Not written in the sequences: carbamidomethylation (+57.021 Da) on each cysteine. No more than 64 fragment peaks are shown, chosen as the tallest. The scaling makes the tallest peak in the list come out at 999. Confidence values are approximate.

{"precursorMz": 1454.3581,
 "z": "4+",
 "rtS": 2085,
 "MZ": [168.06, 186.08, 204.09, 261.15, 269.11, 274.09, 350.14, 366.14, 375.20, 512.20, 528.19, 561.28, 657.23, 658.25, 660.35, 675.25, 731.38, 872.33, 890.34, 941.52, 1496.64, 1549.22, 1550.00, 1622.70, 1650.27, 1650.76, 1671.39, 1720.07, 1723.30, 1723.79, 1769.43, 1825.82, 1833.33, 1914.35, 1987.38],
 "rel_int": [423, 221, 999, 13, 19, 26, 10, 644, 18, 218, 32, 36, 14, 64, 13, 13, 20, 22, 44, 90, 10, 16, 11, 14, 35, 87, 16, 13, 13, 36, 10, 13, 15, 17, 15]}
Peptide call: unknown

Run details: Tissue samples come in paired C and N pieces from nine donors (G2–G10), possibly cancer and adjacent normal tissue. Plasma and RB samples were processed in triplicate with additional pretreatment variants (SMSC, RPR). Proteins digested either in solution (ISD) or by protein aggregation capture (PAC); optional plasma pretreatments coded SMSC and RPR; LC-MS/MS proteomics. Proteolytic enzyme: trypsin. The technique used to fragment the peptides was HCD.